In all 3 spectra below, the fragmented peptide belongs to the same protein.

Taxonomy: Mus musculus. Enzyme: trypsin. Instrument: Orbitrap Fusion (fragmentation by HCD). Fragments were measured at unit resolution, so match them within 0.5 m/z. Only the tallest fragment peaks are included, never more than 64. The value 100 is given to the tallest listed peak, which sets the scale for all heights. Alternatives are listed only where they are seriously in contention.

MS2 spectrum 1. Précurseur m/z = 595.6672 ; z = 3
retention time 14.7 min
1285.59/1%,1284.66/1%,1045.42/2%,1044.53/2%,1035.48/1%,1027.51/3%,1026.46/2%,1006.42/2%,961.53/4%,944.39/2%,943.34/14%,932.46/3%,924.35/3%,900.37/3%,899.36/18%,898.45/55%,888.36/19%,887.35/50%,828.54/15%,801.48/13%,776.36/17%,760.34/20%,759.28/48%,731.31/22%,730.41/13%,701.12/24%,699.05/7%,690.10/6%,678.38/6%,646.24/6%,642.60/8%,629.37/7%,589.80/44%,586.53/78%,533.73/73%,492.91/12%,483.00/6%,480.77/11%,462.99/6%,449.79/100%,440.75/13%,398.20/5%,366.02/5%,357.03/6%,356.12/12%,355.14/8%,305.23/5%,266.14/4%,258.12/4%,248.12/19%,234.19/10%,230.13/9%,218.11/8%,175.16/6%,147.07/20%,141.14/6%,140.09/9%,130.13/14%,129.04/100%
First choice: ADSRESLKPATKPVASK
Reliability: 0.99
Runners-up: n/a
Explained peaks:
1285.59/1% [b12 M+1],1284.66/1% [b12],1045.42/2% [unknown],1044.53/2% [unknown],1035.48/1% [unknown],1027.51/3% [unknown],1026.46/2% [y10],1006.42/2% [unknown],961.53/4% [unknown],944.39/2% [unknown],943.34/14% [unknown],932.46/3% [unknown],924.35/3% [unknown],900.37/3% [unknown],899.36/18% [y9 M+1],898.45/55% [y9],888.36/19% [b8 M+1],887.35/50% [b8],828.54/15% [unknown],801.48/13% [y8],776.36/17% [b15^2],760.34/20% [b7 M+1],759.28/48% [b7],731.31/22% [a7],730.41/13% [y7],701.12/24% [unknown],699.05/7% [unknown],690.10/6% [unknown],678.38/6% [y13^2],646.24/6% [b6],642.60/8% [b12^2],629.37/7% [y6],589.80/44% [prec-H2O^3],586.53/78% [unknown],533.73/73% [y15^3],492.91/12% [b9^2],483.00/6% [unknown],480.77/11% [unknown],462.99/6% [unknown],449.79/100% [y9^2],440.75/13% [y9-H2O^2],398.20/5% [unknown],366.02/5% [unknown],357.03/6% [unknown],356.12/12% [unknown],355.14/8% [unknown],305.23/5% [y3],266.14/4% [unknown],258.12/4% [unknown],248.12/19% [unknown],234.19/10% [y2],230.13/9% [unknown],218.11/8% [unknown],175.16/6% [unknown],147.07/20% [y1],141.14/6% [unknown],140.09/9% [unknown],130.13/14% [unknown],129.04/100% [y1-H2O]

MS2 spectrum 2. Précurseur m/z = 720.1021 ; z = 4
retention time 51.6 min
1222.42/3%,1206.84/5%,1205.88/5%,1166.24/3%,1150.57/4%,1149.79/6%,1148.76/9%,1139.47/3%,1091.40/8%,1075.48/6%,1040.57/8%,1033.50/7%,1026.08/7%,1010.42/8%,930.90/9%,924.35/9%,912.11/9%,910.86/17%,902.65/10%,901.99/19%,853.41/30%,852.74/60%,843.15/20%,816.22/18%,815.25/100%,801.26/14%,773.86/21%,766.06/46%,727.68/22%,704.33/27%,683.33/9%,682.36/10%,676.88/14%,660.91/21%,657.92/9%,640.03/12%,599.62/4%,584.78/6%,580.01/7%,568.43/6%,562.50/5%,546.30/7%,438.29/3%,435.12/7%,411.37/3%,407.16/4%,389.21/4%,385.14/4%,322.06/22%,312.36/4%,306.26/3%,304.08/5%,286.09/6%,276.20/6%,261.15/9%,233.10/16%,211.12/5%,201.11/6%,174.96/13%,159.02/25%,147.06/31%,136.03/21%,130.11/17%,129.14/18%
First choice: SSM(+15.99)LFDTMQHHLALNRDLTTSSVEK
Reliability: 0.99
Runners-up: n/a
Explained peaks:
1222.42/3% [unknown],1206.84/5% [unknown],1205.88/5% [unknown],1166.24/3% [unknown],1150.57/4% [unknown],1149.79/6% [unknown],1148.76/9% [y20^2],1139.47/3% [unknown],1091.40/8% [y19^2],1075.48/6% [unknown],1040.57/8% [y18^2],1033.50/7% [unknown],1026.08/7% [unknown],1010.42/8% [unknown],930.90/9% [y24^3],924.35/9% [unknown],912.11/9% [unknown],910.86/17% [y16^2],902.65/10% [unknown],901.99/19% [y23^3 or y16-H2O^2],853.41/30% [unknown],852.74/60% [y22^3],843.15/20% [unknown],816.22/18% [unknown],815.25/100% [y21^3 or b14^2],801.26/14% [unknown],773.86/21% [y14^2],766.06/46% [y20^3],727.68/22% [y19^3],704.33/27% [unknown],683.33/9% [unknown],682.36/10% [y12^2],676.88/14% [unknown],660.91/21% [unknown],657.92/9% [unknown],640.03/12% [unknown],599.62/4% [unknown],584.78/6% [unknown],580.01/7% [unknown],568.43/6% [y10^2],562.50/5% [unknown],546.30/7% [unknown],438.29/3% [unknown],435.12/7% [b4],411.37/3% [unknown],407.16/4% [a4],389.21/4% [unknown],385.14/4% [unknown],322.06/22% [b3],312.36/4% [unknown],306.26/3% [unknown],304.08/5% [b3-H2O],286.09/6% [unknown],276.20/6% [y2],261.15/9% [unknown],233.10/16% [unknown],211.12/5% [unknown],201.11/6% [unknown],174.96/13% [b2],159.02/25% [unknown],147.06/31% [y1],136.03/21% [unknown],130.11/17% [unknown],129.14/18% [y1-H2O]

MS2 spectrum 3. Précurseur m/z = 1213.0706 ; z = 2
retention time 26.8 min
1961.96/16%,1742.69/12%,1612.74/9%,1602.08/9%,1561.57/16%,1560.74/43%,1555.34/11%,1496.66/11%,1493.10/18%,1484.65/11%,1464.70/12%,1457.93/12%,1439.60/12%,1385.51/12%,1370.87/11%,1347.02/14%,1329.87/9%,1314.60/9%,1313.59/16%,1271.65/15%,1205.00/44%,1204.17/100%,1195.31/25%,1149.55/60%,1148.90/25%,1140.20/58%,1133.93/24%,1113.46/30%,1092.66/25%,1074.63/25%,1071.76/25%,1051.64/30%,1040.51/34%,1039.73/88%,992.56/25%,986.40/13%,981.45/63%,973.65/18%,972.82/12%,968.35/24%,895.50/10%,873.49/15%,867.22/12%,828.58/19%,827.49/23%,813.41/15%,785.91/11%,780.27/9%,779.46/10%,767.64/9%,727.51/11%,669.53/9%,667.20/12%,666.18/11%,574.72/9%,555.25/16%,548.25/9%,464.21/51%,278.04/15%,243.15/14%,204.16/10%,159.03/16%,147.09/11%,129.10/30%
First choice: KIAELEEERSQGSTSNSDWMK
Reliability: 0.99
Runners-up: n/a
Explained peaks:
1961.96/16% [b18],1742.69/12% [b16-NH3],1612.74/9% [y14],1602.08/9% [unknown],1561.57/16% [unknown],1560.74/43% [unknown],1555.34/11% [unknown],1496.66/11% [unknown],1493.10/18% [unknown],1484.65/11% [unknown],1464.70/12% [unknown],1457.93/12% [b13],1439.60/12% [b13-H2O],1385.51/12% [unknown],1370.87/11% [b12],1347.02/14% [unknown],1329.87/9% [unknown],1314.60/9% [b11 M+1],1313.59/16% [b11],1271.65/15% [unknown],1205.00/44% [unknown],1204.17/100% [prec-H2O^2],1195.31/25% [unknown],1149.55/60% [unknown],1148.90/25% [y20^2],1140.20/58% [b20^2 or y20-H2O^2],1133.93/24% [unknown],1113.46/30% [unknown],1092.66/25% [y19^2],1074.63/25% [b19^2],1071.76/25% [unknown],1051.64/30% [unknown],1040.51/34% [unknown],1039.73/88% [unknown],992.56/25% [y17^2],986.40/13% [unknown],981.45/63% [b18^2],973.65/18% [unknown],972.82/12% [unknown],968.35/24% [y8],895.50/10% [unknown],873.49/15% [unknown],867.22/12% [y7],828.58/19% [unknown],827.49/23% [unknown],813.41/15% [b7],785.91/11% [unknown],780.27/9% [unknown],779.46/10% [unknown],767.64/9% [unknown],727.51/11% [unknown],669.53/9% [unknown],667.20/12% [b6-NH3],666.18/11% [y5],574.72/9% [unknown],555.25/16% [b5],548.25/9% [unknown],464.21/51% [y3],278.04/15% [y2],243.15/14% [unknown],204.16/10% [unknown],159.03/16% [Imm-W],147.09/11% [y1],129.10/30% [y1-H2O]

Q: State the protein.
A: Microtubule-associated protein 1B (Map1b, P14873).